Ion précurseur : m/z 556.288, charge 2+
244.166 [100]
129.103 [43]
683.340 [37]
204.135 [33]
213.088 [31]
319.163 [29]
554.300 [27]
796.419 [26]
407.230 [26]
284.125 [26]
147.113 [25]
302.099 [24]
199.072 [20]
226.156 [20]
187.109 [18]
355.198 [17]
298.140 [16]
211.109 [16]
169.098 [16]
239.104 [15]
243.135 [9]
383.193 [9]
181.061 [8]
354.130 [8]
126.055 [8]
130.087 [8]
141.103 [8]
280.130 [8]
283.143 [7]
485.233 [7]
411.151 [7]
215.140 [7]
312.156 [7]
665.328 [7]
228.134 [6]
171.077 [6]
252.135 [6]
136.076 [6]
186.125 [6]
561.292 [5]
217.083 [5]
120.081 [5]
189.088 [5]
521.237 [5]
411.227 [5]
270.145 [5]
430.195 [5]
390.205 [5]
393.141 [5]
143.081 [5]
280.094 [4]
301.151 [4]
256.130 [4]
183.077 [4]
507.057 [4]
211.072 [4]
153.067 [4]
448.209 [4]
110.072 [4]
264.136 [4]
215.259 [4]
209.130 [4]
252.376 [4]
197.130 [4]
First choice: ESVLQ[+0.9840]FYPK (prob. 99%)
Mods: deamidation on Q5; Elemental formula: C53H78N10O16; Calculated monoisotopic mass: 1110.5597 Da; Bonds covered: 7 of 8; Protein's organism: Homo sapiens; Precursor neutral mass: 1110.561 Da; Order not shown by the fragments: E1-S2
Fragment ions: 120.081 (imm. F) | 129.103 (y1-H2O) | 130.087 (y1-NH3) | 136.076 (imm. Y) | 147.113 (y1) | 189.088 (a2) | 199.072 (b2-H2O) | 217.083 (b2) | 226.156 (y2-H2O) | 244.166 (y2) | 298.140 (b3-H2O) | 390.205 (y3-NH3) | 407.230 (y3) | 411.227 (b4-H2O) | 554.300 (y4) | 683.340 (y5) | 796.419 (y6)

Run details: The biological source of the sample is Homo sapiens. Protease used: trypsin. Fragmentation used: HCD.